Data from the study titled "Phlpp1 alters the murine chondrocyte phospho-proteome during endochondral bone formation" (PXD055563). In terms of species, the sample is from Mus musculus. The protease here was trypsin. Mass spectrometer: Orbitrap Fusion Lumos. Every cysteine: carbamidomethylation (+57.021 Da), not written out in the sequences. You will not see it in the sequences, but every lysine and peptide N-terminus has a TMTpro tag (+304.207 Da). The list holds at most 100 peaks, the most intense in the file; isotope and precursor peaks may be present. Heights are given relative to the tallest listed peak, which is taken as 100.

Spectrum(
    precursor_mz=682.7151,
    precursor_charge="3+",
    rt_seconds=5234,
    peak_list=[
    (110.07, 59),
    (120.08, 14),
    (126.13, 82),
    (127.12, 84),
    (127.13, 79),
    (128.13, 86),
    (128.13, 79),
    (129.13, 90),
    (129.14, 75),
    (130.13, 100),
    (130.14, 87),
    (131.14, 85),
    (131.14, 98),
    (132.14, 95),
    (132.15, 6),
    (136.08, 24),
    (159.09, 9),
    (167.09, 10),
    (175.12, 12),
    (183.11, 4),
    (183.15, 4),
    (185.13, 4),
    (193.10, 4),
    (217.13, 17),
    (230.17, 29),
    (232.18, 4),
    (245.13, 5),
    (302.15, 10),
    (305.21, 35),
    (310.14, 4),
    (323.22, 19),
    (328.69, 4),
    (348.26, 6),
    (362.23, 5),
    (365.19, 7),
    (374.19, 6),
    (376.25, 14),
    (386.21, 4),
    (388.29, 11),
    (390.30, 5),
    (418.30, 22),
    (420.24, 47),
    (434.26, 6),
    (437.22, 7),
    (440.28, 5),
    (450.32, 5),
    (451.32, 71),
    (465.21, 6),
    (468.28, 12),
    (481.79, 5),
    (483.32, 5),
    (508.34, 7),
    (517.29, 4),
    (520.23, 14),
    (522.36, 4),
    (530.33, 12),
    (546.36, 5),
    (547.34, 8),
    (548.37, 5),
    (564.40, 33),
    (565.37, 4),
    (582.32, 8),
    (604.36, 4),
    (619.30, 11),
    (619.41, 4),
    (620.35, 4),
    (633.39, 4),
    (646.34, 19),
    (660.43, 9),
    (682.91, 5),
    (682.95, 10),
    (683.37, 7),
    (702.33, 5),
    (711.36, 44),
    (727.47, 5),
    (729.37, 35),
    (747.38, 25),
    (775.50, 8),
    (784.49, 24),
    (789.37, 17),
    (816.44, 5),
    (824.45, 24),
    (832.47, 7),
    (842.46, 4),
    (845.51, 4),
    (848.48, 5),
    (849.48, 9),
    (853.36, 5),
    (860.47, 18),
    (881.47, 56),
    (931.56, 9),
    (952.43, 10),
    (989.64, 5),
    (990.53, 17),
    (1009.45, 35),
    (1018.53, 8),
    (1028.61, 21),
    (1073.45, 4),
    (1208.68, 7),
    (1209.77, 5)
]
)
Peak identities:
  451.32 y1 +K
  564.40 y2 +L
  727.47 y3 +Y
  784.49 y4 +G
  931.56 y5 +F
  1028.61 y6 +P
  468.28 b1 +Y
  582.32 b2 +N
  711.36 b3 +E
  824.45 b4 +L
  881.47 b5 +G
  1018.53 b6 +H
  440.28 a1
  990.53 a6
  302.15 int. PFG
  437.22 int. ELGH
  465.21 int. PFGY
  110.07 imm(H)
  120.08 imm(F)
  136.08 imm(Y)
  305.21 cleaved tag
  126.13 reporter ion
  127.12 reporter ion
  127.13 reporter ion
  128.13 reporter ion
  128.13 reporter ion
  129.13 reporter ion
  129.14 reporter ion
  130.13 reporter ion
  130.14 reporter ion
  131.14 reporter ion
  131.14 reporter ion
  132.14 reporter ion
  132.15 reporter ion
Assignment: YNELGHPFGYLK
Assignment confidence: 99%
Also possible: none
Share of listed intensity explained: 71%
Bond coverage: 11 of 11
Observed mass: 2045.123 Da